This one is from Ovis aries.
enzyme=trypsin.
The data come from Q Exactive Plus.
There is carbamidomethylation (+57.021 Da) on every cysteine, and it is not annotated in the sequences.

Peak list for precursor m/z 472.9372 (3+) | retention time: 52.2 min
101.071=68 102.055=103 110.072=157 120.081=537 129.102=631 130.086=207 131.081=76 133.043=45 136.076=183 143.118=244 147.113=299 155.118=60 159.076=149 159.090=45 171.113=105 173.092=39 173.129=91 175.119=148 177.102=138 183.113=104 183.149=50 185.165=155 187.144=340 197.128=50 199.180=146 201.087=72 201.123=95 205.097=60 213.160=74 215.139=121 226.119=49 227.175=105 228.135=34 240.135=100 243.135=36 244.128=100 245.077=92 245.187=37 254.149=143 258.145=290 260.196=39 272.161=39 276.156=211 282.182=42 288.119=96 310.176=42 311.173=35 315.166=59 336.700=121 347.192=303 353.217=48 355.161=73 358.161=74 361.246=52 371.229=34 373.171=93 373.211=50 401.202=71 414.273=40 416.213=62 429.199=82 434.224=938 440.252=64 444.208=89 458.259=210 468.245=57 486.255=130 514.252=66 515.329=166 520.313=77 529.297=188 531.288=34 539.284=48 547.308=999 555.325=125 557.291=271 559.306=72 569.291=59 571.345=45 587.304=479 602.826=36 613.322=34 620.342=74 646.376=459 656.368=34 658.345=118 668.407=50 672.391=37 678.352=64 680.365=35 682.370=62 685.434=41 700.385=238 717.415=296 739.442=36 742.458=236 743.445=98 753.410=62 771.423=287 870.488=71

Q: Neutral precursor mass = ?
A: Applying (m/z − 1.00728) × 3 yields 1415.790 Da.

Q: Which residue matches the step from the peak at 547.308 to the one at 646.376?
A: The observed gap, 99.068, agrees with the residue mass of valine (V), 99.068.

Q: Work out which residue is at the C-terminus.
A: Lysine, K.

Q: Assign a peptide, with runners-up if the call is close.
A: TLKDEIAVLSAEK
ID confidence: secure

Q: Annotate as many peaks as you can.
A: y1+ at 147.113, y2+ at 276.156, y3+ at 347.192, y4+ at 434.224, y5+ at 547.308, y6+ at 646.376, y7+ at 717.415, b2+ at 215.139, b4+ at 458.259, b5+ at 587.304, b6+ at 700.385, b7+ at 771.423, b8+ at 870.488, y1-H2O+ at 129.102, y1-NH3+ at 130.086, y2-H2O+ at 258.145, y4-H2O+ at 416.213, y5-H2O+ at 529.297, b2-H2O+ at 197.128, b4-H2O+ at 440.252, b5-H2O+ at 569.291, b6-H2O+ at 682.370, b7-H2O+ at 753.410, a2+ at 187.144, a5+ at 559.306, a6+ at 672.391, internal SA-CO at 131.081, internal AV-CO at 143.118, internal SA at 159.076, internal AV at 171.113, internal AE-CO at 173.092, internal LS-CO at 173.129, internal LS-H2O at 183.113, internal VL-CO at 185.165, internal AE at 201.087, internal LS at 201.123, internal VL at 213.160, internal EI at 243.135, internal KD at 244.128, internal DE at 245.077, internal LSA-H2O at 254.149, internal LSA at 272.161, internal SAE at 288.119, internal KDE-H2O at 355.161, internal DEI at 358.161, internal AVLS at 371.229, internal KDE at 373.171, internal LSAE at 401.202, internal DEIA at 429.199, internal LKDE at 486.255, imm. E at 102.055

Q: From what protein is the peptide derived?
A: Mitochondria-eating protein (JEQ12_017406, A0A836AAQ4), residues 235 to 247; it is shared, with other genes numbering 1.

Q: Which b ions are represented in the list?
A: b2, b4, b5, b6, b7 and b8.

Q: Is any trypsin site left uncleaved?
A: Missed sites: 1, after K3.

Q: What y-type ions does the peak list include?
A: y1, y2, y3, y4, y5, y6 and y7.